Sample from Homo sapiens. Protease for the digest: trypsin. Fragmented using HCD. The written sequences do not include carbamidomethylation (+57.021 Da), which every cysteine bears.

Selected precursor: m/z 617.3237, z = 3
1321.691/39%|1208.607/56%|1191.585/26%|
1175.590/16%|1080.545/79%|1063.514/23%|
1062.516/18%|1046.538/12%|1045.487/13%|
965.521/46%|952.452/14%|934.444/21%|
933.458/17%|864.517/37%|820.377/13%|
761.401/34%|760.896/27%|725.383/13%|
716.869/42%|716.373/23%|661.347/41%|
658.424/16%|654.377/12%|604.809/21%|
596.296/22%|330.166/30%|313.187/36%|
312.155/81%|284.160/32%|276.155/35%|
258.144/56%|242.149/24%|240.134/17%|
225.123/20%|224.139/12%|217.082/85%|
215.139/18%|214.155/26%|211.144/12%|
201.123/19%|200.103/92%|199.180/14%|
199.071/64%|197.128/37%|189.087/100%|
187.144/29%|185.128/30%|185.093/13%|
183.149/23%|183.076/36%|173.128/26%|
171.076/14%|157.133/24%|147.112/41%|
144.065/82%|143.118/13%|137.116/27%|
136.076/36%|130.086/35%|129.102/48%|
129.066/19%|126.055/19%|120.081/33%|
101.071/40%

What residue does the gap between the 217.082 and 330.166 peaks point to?
The residue matching the gap of 113.084 is leucine or isoleucine (L/I), residue mass 113.084.

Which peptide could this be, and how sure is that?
{"DTLAQLQDCFRLIEK": "near certain, 99%"}

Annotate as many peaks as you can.
| m/z | ion |
|---|---|
| 147.112 | y1 +K |
| 276.155 | y2 +E |
| 658.424 | y5 +RLI |
| 965.521 | y7 +CF |
| 1080.545 | y8 +D |
| 1208.607 | y9 +Q |
| 604.809 | y9^2 |
| 1321.691 | y10 +L |
| 661.347 | y10^2 |
| 725.383 | y11^2 +Q |
| 760.896 | y12^2 +A |
| 217.082 | b2 +DT |
| 330.166 | b3 +L |
| 129.102 | y1-H2O |
| 130.086 | y1-NH3 |
| 258.144 | y2-H2O |
| 1063.514 | y8-NH3 |
| 1191.585 | y9-NH3 |
| 596.296 | y9-NH3^2 |
| 716.373 | y11-H2O^2 |
| 716.869 | y11-NH3^2 |
| 199.071 | b2-H2O |
| 312.155 | b3-H2O |
| 189.087 | a2 |
| 157.133 | internal-LA-CO |
| 185.128 | internal-LA |
| 187.144 | internal-TL-CO |
| 197.128 | internal-TL-H2O |
| 200.103 | internal-AQ |
| 214.155 | internal-QL-CO |
| 215.139 | internal-TL |
| 242.149 | internal-QL |
| 313.187 | internal-LAQ |
| 101.071 | immonium Q |
| 120.081 | immonium F |
| 761.401 | y12^2 isotope |